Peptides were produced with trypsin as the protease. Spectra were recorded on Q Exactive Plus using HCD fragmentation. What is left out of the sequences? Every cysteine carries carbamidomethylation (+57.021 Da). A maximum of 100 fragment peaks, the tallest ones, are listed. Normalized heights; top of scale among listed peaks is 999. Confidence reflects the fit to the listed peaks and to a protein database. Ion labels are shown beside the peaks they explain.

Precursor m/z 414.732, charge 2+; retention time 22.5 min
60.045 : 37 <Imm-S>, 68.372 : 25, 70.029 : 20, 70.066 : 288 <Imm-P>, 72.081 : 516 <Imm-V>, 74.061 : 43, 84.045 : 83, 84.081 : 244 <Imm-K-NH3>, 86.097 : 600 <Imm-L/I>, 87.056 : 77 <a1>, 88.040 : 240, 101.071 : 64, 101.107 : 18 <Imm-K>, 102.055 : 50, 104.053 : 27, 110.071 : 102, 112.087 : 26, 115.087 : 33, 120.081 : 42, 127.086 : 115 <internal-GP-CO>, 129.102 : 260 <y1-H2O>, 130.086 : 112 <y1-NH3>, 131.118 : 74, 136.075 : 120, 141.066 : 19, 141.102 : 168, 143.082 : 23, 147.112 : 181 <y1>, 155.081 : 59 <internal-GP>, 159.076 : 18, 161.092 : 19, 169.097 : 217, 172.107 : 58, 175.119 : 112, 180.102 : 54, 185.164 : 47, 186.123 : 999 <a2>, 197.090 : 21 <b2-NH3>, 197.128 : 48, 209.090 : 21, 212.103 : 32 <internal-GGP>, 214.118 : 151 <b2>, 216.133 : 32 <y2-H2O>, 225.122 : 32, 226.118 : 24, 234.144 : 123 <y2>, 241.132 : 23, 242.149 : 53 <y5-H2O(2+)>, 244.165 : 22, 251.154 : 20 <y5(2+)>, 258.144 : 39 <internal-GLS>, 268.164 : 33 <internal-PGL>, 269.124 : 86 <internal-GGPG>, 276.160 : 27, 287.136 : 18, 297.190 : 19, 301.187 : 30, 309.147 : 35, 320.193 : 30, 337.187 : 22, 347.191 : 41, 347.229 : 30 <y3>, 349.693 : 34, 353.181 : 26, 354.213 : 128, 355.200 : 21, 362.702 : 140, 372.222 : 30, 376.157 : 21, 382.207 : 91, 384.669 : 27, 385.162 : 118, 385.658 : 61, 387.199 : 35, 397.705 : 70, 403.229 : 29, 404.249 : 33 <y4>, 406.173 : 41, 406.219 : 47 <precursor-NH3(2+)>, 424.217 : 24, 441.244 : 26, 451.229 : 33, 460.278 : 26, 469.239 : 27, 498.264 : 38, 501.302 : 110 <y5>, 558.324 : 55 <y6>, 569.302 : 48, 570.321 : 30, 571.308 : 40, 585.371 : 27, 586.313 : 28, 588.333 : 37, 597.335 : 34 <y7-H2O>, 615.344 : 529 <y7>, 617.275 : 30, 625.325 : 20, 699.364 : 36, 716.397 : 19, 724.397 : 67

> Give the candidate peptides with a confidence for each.
NVGGPGLSK
Estimated probability: 99%

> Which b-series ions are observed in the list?
b2.

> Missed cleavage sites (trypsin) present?
Zero.

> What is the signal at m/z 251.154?
What appears at m/z 251.154 is y5(2+), namely the last 5 residues (PGLSK), charge 2+.